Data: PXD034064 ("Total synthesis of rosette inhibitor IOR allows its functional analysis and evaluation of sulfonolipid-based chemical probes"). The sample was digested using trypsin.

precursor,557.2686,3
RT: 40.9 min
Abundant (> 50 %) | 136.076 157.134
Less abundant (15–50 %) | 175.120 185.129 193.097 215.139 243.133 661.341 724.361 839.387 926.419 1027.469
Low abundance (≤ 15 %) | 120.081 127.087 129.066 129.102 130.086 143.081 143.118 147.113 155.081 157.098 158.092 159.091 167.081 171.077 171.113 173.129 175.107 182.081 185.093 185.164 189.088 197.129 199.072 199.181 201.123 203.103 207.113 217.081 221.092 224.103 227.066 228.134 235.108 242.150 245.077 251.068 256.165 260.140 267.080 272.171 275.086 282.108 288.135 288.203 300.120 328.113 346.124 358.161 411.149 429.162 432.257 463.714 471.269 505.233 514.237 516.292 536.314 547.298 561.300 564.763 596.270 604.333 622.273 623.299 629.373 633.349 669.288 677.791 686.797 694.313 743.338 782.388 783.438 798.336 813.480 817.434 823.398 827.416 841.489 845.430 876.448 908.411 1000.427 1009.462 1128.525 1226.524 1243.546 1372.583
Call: ALIEDTTSDYEREK - 99%
Chemical formula: C70H112N18O29
Mass error: -0.2 ppm
Bonds covered: 11 of 13
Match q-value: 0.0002
Taxon: Salpingoeca rosetta
Precursor neutral mass: 1668.784 Da
Residues whose order the peaks leave open: A1-L2, R12-E13
Ion assignments:
ion	m/z
y1-H2O	129.102
y1-NH3	130.086
imm. Y	136.076
y1	147.113
a2	157.134
int TS-H2O	171.077
int TT-CO	175.107
int TT-H2O	185.093
b2	185.129
int TS	189.088
int DT-H2O	199.072
int TT	203.103
int IE-CO	215.139
int DT	217.081
int ED-H2O	227.066
int IE	243.133
int ED	245.077
int EDT-H2O	328.113
int EDT	346.124
int IED	358.161
y3	432.257
y7^2+	463.714
y8-H2O^2+	505.233
y8^2+	514.237
y4	561.300
y9^2+	564.763
y10^2+	622.273
y11-H2O^2+	677.791
y11^2+	686.797
y5	724.361
y12^2+	743.338
y6	839.387
y7-H2O	908.411
y7	926.419
y8-H2O	1009.462
y8	1027.469
y9	1128.525
y10-NH3	1226.524
y10	1243.546
y11	1372.583